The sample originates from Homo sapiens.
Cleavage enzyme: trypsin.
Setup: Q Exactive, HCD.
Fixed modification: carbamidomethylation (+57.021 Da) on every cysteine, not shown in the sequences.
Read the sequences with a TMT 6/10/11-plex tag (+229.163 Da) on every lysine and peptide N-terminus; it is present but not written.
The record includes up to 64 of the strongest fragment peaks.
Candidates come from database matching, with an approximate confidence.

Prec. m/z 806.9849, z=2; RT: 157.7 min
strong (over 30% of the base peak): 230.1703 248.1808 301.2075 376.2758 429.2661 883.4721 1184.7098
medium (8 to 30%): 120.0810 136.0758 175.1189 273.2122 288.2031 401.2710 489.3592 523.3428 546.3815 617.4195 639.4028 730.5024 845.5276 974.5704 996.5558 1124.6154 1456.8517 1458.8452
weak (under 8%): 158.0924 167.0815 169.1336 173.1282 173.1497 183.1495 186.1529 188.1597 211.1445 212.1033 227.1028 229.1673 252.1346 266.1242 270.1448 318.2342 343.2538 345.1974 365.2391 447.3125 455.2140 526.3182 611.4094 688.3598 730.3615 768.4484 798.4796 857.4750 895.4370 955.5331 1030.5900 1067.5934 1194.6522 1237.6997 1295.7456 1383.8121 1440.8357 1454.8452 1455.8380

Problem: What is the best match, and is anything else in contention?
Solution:
* AQPLEDLAGLK (99%)

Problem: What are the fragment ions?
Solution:
183.1495 PL-28 internal
211.1445 PL internal
230.1703 cleaved tag
273.2122 a1
301.2075 b1
376.2758 y1
401.2710 a2
429.2661 b2
455.2140 PLED internal
489.3592 y2
526.3182 b3
546.3815 y3
611.4094 a4
617.4195 y4
639.4028 b4
730.5024 y5
768.4484 b5
798.4796 parent-17(2+)
845.5276 y6
883.4721 b6
974.5704 y7
996.5558 b7
1067.5934 b8
1124.6154 b9
1184.7098 y9
1237.6997 b10
1295.7456 y10-17

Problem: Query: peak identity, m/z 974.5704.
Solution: The peak at m/z 974.5704 comes from y7, that is, the last 7 residues (EDLAGLK), charge 1+.